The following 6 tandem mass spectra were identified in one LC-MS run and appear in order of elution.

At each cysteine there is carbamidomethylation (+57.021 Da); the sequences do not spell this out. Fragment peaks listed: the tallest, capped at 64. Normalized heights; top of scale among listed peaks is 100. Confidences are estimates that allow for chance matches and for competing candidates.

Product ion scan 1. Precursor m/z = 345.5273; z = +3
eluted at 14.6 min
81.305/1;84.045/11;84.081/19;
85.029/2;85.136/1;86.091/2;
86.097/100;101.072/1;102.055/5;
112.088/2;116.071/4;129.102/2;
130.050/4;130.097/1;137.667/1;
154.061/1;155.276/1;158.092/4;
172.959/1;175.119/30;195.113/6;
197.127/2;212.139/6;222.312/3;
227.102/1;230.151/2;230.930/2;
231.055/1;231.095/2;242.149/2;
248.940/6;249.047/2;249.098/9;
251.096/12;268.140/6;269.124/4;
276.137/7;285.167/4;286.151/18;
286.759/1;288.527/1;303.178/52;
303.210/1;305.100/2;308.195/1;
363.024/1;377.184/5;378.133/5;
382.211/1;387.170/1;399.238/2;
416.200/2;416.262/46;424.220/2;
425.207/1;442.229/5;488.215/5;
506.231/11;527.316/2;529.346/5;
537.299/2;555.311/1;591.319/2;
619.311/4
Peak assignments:
175.119 y1 +R
303.178 y2 +Q
416.262 y3 +I
529.346 y4 +I
276.137 b2 +KM[+15.9949]
377.184 b3 +T
506.231 b4 +E
619.311 b5 +I
158.092 y1-NH3
285.167 y2-H2O
286.151 y2-NH3
399.238 y3-NH3
212.139 b2-CH4SO
442.229 b4-CH4SO
488.215 b4-H2O
555.311 b5-CH4SO
591.319 a5
242.149 int(IQ)
378.133 int(M[+15.9949]TE)
84.045 immonium E-H2O
84.081 immonium K-NH3
86.097 immonium L/I
101.072 immonium Q
102.055 immonium E
112.088 immonium R-NH3
Peptide candidates: {"KM[+15.9949]TEIIQR": 0.99}
Order not shown by the fragments: K1-M2

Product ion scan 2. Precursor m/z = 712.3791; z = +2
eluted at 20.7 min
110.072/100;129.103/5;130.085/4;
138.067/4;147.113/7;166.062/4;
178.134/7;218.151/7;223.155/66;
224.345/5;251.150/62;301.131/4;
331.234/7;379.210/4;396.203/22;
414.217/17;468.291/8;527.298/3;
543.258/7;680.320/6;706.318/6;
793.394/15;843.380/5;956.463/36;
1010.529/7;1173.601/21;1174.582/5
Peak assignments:
147.113 y1 +K
218.151 y2 +A
331.234 y3 +L
468.291 y4 +H
1010.529 y8
1173.601 y9 +Y
251.150 b2 +HL
414.217 b3 +Y
680.320 b5 +HE
793.394 b6 +L
956.463 b7 +Y
129.103 y1-H2O
130.085 y1-NH3
396.203 b3-H2O
223.155 a2
301.131 int(YH)
527.298 int(LYHL)
543.258 int(LYHE)
110.072 immonium H
Peptide candidates: {"HLYHELYHLAK": 0.99}
Order not shown by the fragments: H1-L2, H4-E5

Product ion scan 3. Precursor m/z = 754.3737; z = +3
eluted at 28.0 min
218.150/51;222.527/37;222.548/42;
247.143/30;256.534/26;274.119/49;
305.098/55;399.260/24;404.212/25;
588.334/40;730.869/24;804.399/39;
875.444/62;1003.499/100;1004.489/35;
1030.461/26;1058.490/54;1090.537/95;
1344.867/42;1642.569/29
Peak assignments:
218.150 y2 +AK
404.212 y4 +GE
588.334 y6 +LA
804.399 y8 +SE
875.444 y9 +A
1003.499 y11 +GA
1090.537 y12 +S
1058.490 b12
Peptide candidates: {"AKGAANEASSGNLSGAASELAGEAK": 0.90}
Order not shown by the fragments: A1-N12, G15-A16, S18-E19, L20-A21, G22-E23, A24-K25

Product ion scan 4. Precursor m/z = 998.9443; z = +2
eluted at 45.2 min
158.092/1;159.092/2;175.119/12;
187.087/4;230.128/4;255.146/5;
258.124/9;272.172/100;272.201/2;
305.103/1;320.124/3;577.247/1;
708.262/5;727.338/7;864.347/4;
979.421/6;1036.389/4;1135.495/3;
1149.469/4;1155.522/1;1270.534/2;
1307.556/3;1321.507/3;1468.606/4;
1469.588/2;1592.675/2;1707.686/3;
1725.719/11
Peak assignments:
175.119 y1 +R
272.172 y2 +P
727.338 y7
979.421 y9 +HD
1307.556 y13
1592.675 y16 +GDL
258.124 b2 +AW
577.247 b5 +FGD
1155.522 b11
1270.534 b12 +D
1725.719 b17
158.092 y1-NH3
255.146 y2-NH3
1707.686 b17-H2O
230.128 a2
320.124 int(FGD)
159.092 immonium W
Peptide candidates: {"AWFGDLGDGVHDGGPEDPR": 0.99}
Order not shown by the fragments: A1-W2, G4-D5, G7-V10, G13-D17

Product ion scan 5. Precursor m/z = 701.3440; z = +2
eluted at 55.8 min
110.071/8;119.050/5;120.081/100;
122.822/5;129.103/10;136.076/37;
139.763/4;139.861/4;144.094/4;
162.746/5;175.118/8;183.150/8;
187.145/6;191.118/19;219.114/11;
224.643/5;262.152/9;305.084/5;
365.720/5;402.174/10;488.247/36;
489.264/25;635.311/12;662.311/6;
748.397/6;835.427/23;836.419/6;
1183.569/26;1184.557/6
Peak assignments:
175.118 y1 +R
262.152 y2 +S
488.247 y4 +PE
635.311 y5 +F
748.397 y6 +L
835.427 y7 +S
1183.569 y11
219.114 b2 +FA
402.174 b5-H2O
191.118 a2
120.081 immonium F
Peptide candidates: {"FAGGSFSLFPESR": 0.99}
Order not shown by the fragments: F1-A2, G3-F6, P10-E11

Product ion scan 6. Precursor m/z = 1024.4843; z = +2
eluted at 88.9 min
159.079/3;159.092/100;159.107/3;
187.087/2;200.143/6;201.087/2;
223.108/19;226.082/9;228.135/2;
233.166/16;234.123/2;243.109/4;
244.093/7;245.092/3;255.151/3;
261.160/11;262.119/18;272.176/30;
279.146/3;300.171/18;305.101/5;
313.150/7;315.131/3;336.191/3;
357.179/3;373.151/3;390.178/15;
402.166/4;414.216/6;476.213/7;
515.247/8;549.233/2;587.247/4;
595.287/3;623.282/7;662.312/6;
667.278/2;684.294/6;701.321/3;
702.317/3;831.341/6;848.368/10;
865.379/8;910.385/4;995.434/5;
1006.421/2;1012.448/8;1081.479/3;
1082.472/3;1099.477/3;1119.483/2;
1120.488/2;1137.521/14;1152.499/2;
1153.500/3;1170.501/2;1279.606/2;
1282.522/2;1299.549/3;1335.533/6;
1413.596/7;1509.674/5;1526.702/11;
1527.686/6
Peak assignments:
223.108 y2 +FG
336.191 y3 +I
262.119 b2 +FN
390.178 b3 +Q
702.317 b6 +PTN
865.379 b7 +Y
1012.448 b8 +F
1099.477 b9 +S
1170.501 b10 +A
1299.549 b11 +E
1413.596 b12 +N
1526.702 b13 +L
245.092 b2-NH3
373.151 b3-NH3
848.368 b7-NH3
995.434 b8-NH3
1081.479 b9-H2O
1082.472 b9-NH3
1152.499 b10-H2O
1153.500 b10-NH3
1282.522 b11-NH3
1509.674 b13-NH3
234.123 a2
201.087 int(AE)
226.082 int(EN-H2O)
228.135 int(NL)
233.166 int(IF-CO)
243.109 int(NQ)
244.093 int(EN)
261.160 int(IF)
272.176 int(LW-CO)
300.171 int(LW)
313.150 int(PTN)
315.131 int(AEN)
476.213 int(PTNY)
623.282 int(PTNYF)
159.092 immonium W
Peptide candidates: {"FNQPTNYFSAENLWIFG": 0.99}
Order not shown by the fragments: F1-N2, P4-N6, F16-G17

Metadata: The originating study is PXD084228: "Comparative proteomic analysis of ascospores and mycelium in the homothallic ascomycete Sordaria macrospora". Taxonomy: Sordaria macrospora. Sample details: genotype: wild type; medium: SWG medium. The digest was prepared with trypsin. Fragmentation was carried out by HCD, with Q Exactive HF as the instrument.